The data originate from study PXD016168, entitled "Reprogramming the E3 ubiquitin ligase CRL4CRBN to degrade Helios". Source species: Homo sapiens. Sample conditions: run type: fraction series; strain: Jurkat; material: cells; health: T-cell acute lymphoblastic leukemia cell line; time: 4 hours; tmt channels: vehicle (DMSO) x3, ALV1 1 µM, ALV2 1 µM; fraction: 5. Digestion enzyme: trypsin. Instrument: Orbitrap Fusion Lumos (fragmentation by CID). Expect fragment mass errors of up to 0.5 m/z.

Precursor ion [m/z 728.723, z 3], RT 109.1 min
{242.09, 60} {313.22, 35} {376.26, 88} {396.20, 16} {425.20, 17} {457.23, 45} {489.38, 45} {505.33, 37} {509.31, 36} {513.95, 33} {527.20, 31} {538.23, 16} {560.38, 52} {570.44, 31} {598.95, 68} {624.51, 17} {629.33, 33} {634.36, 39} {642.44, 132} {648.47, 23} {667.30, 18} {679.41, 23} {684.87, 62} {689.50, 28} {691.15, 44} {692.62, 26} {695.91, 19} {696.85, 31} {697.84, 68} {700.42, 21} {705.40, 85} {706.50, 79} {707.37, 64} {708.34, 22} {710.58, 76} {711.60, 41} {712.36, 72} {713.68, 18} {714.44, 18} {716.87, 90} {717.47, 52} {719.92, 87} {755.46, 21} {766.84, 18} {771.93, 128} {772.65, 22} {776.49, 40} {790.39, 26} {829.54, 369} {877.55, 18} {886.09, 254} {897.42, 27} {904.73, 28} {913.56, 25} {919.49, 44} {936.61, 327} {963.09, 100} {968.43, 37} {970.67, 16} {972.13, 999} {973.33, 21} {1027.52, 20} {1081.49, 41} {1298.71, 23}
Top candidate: LQATLDMQSGIIHAAEEK[TMT6plex] [secure]
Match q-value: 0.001
Protein match: 26S proteasome non-ATPase regulatory subunit 11 (PSMD11, O00231)
Position in protein: 206-223
Protein's organism: Homo sapiens
Order not shown by the fragments: L1-Q2, M7-S9, G10-I12
Interpreted peaks:
242.09 b2
313.22 b3
376.26 y1
457.23 y6++
505.33 y2
527.20 b5
598.95 y9++
634.36 y3
642.44 b6 or y10++
705.40 y4
755.46 b7-H2O
771.93 y12++
776.49 y5
829.54 y13++
886.09 y14++
913.56 y6
936.61 y15++
963.09 y16-H2O++
972.13 y16++